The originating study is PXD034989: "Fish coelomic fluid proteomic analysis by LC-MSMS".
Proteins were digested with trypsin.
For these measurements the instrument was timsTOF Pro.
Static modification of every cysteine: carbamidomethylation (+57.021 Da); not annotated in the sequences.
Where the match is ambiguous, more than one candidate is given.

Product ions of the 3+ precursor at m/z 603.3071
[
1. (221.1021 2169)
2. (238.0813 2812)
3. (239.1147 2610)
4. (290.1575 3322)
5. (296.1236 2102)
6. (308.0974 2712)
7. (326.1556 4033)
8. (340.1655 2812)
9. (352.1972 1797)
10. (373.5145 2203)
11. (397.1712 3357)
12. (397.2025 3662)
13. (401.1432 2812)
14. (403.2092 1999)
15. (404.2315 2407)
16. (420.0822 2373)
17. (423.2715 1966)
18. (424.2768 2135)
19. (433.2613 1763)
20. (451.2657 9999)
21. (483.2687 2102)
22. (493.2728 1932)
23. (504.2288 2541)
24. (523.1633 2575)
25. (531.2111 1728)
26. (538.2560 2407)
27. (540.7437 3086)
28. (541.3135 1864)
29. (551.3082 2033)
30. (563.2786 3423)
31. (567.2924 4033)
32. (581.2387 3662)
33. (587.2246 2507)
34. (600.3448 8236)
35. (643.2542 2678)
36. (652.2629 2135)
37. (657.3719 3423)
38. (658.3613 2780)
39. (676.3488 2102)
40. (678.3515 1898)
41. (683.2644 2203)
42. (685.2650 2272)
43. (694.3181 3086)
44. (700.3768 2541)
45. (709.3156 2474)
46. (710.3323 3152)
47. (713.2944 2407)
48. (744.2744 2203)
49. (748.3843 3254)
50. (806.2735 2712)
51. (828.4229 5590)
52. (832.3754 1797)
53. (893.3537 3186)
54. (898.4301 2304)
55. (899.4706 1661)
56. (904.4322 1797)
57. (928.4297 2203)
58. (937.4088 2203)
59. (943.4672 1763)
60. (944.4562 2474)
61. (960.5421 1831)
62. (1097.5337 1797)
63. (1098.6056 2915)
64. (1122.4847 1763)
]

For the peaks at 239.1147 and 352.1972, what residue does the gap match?
The gap is 113.0825, which matches leucine or isoleucine (L/I), residue mass 113.0841.

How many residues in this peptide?
17 amino acid residues.

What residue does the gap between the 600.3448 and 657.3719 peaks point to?
That is a gap of 57.0271, so it matches glycine (G) (residue mass 57.0215).

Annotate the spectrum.
mz,ion
451.2657,b4
600.3448,y5
828.4229,y8
657.3719,y6
694.3181,b14-NH3^2+
239.1147,b2
404.2315,y3
221.1021,b2-H2O
423.2715,a4
352.1972,b3
433.2613,b4-H2O
943.4672,y9

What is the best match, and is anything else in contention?
HTIVPESTDGNGPVWAK - 99%

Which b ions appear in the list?
b2, b3 and b4.